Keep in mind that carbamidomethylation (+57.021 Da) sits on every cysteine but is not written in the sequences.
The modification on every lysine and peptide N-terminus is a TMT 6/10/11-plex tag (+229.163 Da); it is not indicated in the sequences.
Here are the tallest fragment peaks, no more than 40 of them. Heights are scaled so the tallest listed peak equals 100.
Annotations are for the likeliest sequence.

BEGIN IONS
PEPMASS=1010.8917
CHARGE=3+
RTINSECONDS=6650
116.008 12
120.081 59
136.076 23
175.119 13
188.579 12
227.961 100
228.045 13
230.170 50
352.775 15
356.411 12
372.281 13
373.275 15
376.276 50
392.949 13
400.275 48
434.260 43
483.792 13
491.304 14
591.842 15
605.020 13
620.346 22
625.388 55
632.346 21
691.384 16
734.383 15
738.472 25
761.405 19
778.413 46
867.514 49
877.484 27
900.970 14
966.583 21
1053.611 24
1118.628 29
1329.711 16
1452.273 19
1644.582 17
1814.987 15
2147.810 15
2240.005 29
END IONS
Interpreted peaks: 376.276 -> y1 +K, 491.304 -> y2 +D, 620.346 -> y3 +E, 691.384 -> y4 +A, 778.413 -> y5 +S, 877.484 -> y6 +V, 1118.628 -> y8 +LQ, 400.275 -> b2 +GI, 625.388 -> b4 +PQ, 738.472 -> b5 +I, 867.514 -> b6 +E, 966.583 -> b7 +V, 1053.611 -> b8 +S, 372.281 -> a2, 120.081 -> immonium F, 230.170 -> intact tag
Leading candidate: GIPQIEVSFEIDANGILQVSAEDK
Probability correct: 90%
PTMs: only the fixed ones; Molecular formula: C129[13C]8H222N30[15N]2O44

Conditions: The sample comes from Drosophila melanogaster. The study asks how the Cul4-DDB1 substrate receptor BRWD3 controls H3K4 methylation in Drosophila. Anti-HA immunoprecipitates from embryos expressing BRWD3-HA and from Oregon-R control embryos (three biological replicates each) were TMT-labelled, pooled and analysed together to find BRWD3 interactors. Conditions of this sample: material: embryos; time: 18-24 h after egg laying; extract: anti-HA immunoprecipitation; mixed conditions: BRWD3-HA IP and Oregon-R control IP, 3 replicates each. The proteins underwent trypsin digestion. How were the spectra acquired? On Orbitrap Fusion, using HCD.